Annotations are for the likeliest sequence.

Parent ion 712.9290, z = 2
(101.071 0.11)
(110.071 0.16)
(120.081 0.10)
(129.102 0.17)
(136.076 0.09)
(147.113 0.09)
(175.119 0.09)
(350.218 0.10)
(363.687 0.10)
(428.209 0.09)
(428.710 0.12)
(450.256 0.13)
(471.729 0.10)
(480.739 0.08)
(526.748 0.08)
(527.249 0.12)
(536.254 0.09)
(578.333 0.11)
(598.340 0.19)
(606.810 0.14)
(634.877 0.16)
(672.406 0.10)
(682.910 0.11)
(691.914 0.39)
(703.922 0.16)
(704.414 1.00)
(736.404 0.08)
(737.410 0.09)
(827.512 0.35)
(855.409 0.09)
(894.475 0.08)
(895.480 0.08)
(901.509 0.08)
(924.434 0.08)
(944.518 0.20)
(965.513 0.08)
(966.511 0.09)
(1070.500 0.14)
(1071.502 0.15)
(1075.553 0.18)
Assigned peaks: 175.12 y1 +R; 827.51 y7; 578.33 y10^2+ +RGD; 598.34 b5; 703.92 parent-H2O^2+; 704.41 parent-NH3^2+; 120.08 imm. F
Peptide: LRRGDLPFVVPR 0.90
Elemental formula: C65H109N21O15 | Precursor error: +1.6 ppm | Intensity explained: 34% | Cleavages seen: 3 of 11 | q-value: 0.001 | Species: Homo sapiens | Residues the ladder does not order: L1-R2, R3-D5, L6-P11

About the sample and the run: Biological source: Homo sapiens. Experimental condition: material: right atrium biopsy; clinical group: mitral valve regurgitation; fraction: 6. The digesting enzyme was trypsin. The spectra come from Q Exactive, and fragmentation was by HCD.